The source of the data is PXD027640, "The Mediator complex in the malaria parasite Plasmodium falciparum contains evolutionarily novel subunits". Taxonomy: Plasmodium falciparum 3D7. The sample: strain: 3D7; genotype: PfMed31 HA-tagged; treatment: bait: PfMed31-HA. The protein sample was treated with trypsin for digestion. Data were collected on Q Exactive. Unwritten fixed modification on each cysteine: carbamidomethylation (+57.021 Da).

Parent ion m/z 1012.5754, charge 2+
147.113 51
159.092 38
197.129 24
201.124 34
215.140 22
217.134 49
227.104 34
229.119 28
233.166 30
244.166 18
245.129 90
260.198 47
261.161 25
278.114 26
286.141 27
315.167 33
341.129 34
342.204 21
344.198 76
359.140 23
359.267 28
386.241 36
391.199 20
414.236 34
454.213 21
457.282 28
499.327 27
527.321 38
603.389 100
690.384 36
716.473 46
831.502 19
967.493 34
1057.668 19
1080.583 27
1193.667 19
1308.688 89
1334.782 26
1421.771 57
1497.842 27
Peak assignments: 147.113 y(1) | 260.198 y(2) | 359.267 y(3) | 603.389 y(5) | 716.473 y(6) | 831.502 y(7) | 1057.668 y(9) | 1334.782 y(11) | 1497.842 y(12) | 315.167 b(3) | 414.236 b(4) | 527.321 b(5) | 690.384 b(6) | 967.493 b(8) | 1080.583 b(9) | 1193.667 b(10) | 1308.688 b(11) | 1421.771 b(12) | 386.241 a(4) | 499.327 a(5) | 201.124 int. EV-CO | 217.134 int. PF-CO | 229.119 int. EV | 245.129 int. PF | 278.114 int. YN | 286.141 int. GEV | 342.204 int. EVL | 344.198 int. PFV | 391.199 int. LYN | 457.282 int. LPFV
Suggested sequence: KGEVLYNYLLDLPFVIK (99%)
Modifications: none
Calculated monoisotopic mass: 2023.1394 Da
Bonds covered: 12 of 16
Protein match: Shewanella-like protein phosphatase 2 (PF3D7_1206000, Q8I5Y5)
Position in protein: 143-159
Order not fixed by the main ion series: K1-E3, N7-Y8, P13-F14